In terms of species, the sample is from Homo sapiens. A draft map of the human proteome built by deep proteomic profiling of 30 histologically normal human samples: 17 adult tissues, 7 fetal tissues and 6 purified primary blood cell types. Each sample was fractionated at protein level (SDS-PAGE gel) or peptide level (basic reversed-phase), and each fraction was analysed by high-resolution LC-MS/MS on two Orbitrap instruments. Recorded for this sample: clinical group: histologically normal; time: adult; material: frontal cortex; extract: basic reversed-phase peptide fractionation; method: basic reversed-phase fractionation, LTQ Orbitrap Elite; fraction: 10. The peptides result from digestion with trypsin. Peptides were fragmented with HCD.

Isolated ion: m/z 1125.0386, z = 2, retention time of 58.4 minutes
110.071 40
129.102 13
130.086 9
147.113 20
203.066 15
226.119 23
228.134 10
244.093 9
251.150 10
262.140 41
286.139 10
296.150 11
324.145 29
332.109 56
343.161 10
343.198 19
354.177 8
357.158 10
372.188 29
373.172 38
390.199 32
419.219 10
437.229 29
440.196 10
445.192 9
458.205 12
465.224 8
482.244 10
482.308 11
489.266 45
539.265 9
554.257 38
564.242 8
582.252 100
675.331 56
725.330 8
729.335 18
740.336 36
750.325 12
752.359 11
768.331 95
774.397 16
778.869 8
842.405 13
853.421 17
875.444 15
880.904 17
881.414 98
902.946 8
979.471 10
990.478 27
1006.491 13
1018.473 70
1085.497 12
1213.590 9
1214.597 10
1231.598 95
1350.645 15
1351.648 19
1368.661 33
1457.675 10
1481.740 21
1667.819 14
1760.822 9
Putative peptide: SDEIHWLHPQMTVGEVQDK (confidence 99%)
Monoisotopic mass: 2248.0583 Da
Backbone bonds with an ion: 15 of 18
From protein: Protein-tyrosine kinase 2-beta (PTK2B, Q14289)
Observed mass: 2248.063 Da
Ion assignments: 110.071 H immonium, 129.102 y1-H2O, 130.086 y1-NH3, 147.113 y1, 203.066 b2, 226.119 internal PQ, 228.134 internal VQ, 244.093 internal QD, 251.150 internal IH, 262.140 y2, 286.139 internal VGE, 296.150 internal HW-CO, 324.145 internal HW, 332.109 b3, 343.161 internal VQD, 357.158 internal PQM, 372.188 y3-H2O, 373.172 y3-NH3, 390.199 y3, 437.229 internal IHW, 445.192 b4, 458.205 internal PQMT, 489.266 y4, 554.257 a5, 564.242 b5-H2O, 582.252 b5, 675.331 y6, 729.335 b12-H2O++, 740.336 a6, 750.325 b6-H2O, 768.331 b6, 774.397 y7, 778.869 b13-H2O++, 853.421 a7, 875.444 y8, 880.904 b15++, 881.414 b7, 902.946 y15++, 990.478 a8, 1006.491 y9, 1018.473 b8, 1213.590 y11-H2O, 1214.597 y11-H2O isotope, 1231.598 y11, 1350.645 y12-H2O, 1351.648 y12-H2O isotope, 1368.661 y12, 1457.675 b12-H2O, 1481.740 y13, 1667.819 y14